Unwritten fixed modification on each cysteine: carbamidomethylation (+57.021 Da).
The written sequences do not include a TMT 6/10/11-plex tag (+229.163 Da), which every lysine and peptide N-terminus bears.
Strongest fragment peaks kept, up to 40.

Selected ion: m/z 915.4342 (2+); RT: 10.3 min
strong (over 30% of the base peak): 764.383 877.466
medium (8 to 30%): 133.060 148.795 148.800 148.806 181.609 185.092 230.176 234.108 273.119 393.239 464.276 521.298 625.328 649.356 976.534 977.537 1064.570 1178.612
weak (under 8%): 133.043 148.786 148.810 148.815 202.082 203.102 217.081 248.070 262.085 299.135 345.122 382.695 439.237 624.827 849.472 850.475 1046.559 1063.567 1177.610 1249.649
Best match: YAGQDIVSNASCTTN
Confidence in the match: 0.99
Could also be: nothing close
Modifications: only the fixed ones
Molecular formula: C72[13C]4H121N20[15N]O29S
Theoretical neutral mass: 1828.8464 Da
Precursor error: +4.0 ppm
Intensity explained: 64%
Bond coverage: 11 of 14
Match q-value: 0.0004
From protein: Glyceraldehyde-3-phosphate dehydrogenase A (gapA, P0A9B4)
Protein positions: 139-153
Organism: Escherichia coli
Termini: one end was not made by the enzyme
Order taken from the database: A10-T13
Fragment matches: 133.060 -> y1; 234.108 -> y2; 393.239 -> b1; 464.276 -> b2; 521.298 -> b3; 649.356 -> b4; 764.383 -> b5; 877.466 -> b6; 976.534 -> b7; 1063.567 -> b8; 1177.610 -> b9; 217.081 -> y2-NH3; 1046.559 -> b8-NH3; 849.472 -> a6; 185.092 -> TT-H2O internal; 202.082 -> SN internal; 203.102 -> TT internal; 248.070 -> SC internal; 262.085 -> CT internal; 273.119 -> SNA internal; 133.043 -> imm. C(cam); 850.475 -> a6 M+1

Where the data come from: Material from Escherichia coli was analysed. Sample details: strain: DH5-alpha; material: cell lysate digest; medium: LB broth. Cleaved with trypsin. Instrument and fragmentation method: Orbitrap Fusion, HCD.